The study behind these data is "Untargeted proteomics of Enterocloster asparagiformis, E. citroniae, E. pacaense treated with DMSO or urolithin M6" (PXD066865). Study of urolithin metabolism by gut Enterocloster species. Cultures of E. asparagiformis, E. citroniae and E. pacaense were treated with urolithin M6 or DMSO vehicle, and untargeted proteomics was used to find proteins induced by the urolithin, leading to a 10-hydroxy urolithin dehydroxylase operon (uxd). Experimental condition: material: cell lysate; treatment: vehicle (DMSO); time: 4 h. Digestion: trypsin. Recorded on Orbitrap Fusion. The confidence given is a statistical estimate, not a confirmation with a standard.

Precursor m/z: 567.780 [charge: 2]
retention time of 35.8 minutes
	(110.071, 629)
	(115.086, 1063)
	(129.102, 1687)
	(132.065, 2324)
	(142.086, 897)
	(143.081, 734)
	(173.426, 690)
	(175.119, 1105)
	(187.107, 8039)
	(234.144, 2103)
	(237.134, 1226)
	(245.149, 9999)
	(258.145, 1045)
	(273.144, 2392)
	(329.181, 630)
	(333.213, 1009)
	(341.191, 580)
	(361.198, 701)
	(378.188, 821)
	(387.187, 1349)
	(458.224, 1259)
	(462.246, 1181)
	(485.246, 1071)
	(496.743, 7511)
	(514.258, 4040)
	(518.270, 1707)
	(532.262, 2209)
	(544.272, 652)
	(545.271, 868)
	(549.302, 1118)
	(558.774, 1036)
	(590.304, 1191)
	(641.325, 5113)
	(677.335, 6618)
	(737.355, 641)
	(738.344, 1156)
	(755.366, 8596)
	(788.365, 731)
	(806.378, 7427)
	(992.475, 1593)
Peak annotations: y1 +R 175.12; y2 +W 361.20; y3 +T 462.25; y4 +Q 590.30; y5 +S 677.34; y6 +E 806.38; y7 +K[Carboxymethyl] 992.48; y7(2+) 496.74; y8(2+) +A 532.26; b2 +AA 143.08; b3 +K[Carboxymethyl] 329.18; b4 +E 458.22; y6-H2O 788.37; a2 115.09; parent-H2O(2+) 558.77; internal-AK[Carboxymethyl]E 387.19
Call: AAK[Carboxymethyl]ESQTWR, probability 75%
Precursor neutral mass: 1133.545 Da